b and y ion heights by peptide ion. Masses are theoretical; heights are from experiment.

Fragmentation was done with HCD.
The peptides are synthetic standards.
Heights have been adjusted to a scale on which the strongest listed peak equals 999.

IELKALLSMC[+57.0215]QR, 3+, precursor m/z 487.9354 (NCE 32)
(175.119 100) [y(1)]
(232.108 30) [y(3)++]
(243.134 280) [b(2)]
(297.628 50) [y(4)++]
(303.178 100) [y(2)]
(341.144 20) [y(5)++]
(356.218 40) [b(3)]
(463.208 629) [y(3)]
(484.313 40) [b(4)]
(553.794 140) [y(9)++]
(555.350 160) [b(5)]
(594.249 420) [y(4)]
(610.336 70) [y(10)++]
(668.434 200) [b(6)]
(674.857 50) [y(11)++]
(681.281 999) [y(5)]
(781.518 30) [b(7)]
(794.365 280) [y(6)]
(868.550 30) [b(8)]
(907.449 180) [y(7)]
(978.486 300) [y(8)]
(1106.581 20) [y(9)]

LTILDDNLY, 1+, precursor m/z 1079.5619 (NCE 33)
(215.139 999) [b(2)]
(295.165 105) [y(2)]
(328.223 736) [b(3)]
(441.307 289) [b(4)]
(556.334 289) [b(5)]
(671.361 368) [b(6)]
(785.404 394) [b(7)]
(898.488 473) [b(8)]

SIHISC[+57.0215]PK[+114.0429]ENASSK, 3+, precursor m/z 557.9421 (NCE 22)
(147.113 261) [y(1)]
(201.123 159) [b(2)]
(234.145 116) [y(2)]
(321.177 174) [y(3)]
(338.182 290) [b(3)]
(487.749 869) [y(8)++]
(506.257 362) [y(5)]
(519.263 449) [b(8)++]
(567.764 290) [y(9)++]
(583.785 159) [b(9)++]
(611.280 391) [y(10)++]
(635.299 666) [y(6)]
(667.822 565) [y(11)++]
(676.325 145) [b(11)++]
(698.329 319) [b(6)]
(736.352 999) [y(12)++]
(974.490 391) [y(8)]

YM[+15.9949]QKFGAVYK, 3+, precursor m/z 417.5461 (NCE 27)
(147.113 302) [y(1)]
(310.176 528) [y(2)]
(311.106 170) [b(2)]
(342.689 94) [y(6)++]
(357.668 38) [b(5)++]
(386.178 19) [b(6)++]
(406.737 75) [y(7)++]
(409.245 189) [y(3)]
(421.697 38) [b(7)++]
(439.165 75) [b(3)]
(470.766 132) [y(8)++]
(480.282 151) [y(4)]
(537.303 659) [y(5)]
(544.284 999) [y(9)++]
(567.260 38) [b(4)]
(684.372 452) [y(6)]
(812.466 132) [y(7)]
(842.387 94) [b(7)]
(941.455 94) [b(8)]